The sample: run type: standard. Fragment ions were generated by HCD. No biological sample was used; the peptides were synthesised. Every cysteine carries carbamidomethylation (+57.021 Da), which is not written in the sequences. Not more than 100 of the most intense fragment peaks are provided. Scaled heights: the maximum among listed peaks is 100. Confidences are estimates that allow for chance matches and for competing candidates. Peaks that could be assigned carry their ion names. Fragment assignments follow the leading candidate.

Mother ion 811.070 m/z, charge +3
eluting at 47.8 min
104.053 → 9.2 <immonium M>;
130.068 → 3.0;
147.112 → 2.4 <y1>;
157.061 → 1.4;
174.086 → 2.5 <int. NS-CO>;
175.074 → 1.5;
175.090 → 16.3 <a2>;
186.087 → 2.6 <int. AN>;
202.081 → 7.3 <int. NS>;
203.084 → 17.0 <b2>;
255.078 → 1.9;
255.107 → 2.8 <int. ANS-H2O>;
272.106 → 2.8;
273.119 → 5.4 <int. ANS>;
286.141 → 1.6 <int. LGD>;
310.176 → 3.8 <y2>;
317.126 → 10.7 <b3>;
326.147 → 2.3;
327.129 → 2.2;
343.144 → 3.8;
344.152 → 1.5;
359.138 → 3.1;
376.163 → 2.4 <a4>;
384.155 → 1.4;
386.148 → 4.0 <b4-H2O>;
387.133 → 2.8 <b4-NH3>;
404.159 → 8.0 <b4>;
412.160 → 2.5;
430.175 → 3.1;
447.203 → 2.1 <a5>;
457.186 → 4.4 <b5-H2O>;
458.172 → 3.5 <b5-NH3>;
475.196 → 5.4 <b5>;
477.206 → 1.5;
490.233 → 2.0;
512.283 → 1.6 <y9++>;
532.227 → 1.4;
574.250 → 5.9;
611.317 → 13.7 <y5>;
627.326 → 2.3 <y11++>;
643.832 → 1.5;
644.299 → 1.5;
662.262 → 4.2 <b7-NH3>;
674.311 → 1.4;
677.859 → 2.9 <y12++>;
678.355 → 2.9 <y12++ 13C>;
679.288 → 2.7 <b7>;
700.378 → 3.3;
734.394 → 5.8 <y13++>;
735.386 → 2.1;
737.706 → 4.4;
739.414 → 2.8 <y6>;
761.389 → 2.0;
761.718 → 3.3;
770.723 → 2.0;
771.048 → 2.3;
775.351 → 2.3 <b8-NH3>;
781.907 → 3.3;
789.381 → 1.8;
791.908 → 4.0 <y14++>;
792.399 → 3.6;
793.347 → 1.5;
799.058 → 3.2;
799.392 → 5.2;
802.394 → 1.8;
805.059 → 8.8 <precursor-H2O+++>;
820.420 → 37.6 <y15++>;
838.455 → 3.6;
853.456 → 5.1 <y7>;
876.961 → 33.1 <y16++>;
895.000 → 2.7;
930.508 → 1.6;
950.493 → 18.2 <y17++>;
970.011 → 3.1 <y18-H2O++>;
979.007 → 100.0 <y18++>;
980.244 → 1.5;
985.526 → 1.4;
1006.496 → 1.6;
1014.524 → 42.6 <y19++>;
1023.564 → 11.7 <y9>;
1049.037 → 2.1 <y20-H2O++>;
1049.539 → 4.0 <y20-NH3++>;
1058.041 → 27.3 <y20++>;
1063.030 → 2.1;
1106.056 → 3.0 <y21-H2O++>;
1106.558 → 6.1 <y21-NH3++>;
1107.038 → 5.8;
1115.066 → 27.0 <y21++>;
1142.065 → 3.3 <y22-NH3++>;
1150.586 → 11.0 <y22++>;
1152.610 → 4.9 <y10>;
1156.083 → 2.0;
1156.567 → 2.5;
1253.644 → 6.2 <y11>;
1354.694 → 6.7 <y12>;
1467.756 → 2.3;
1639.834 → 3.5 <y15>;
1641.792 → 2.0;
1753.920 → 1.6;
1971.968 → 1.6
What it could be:
#1 MANSAGFLGDLTTEGINKPGFYK 99%
Elemental formula: C109H167N27O34S; Explained intensity: 82%; Measured neutral mass: 2430.188 Da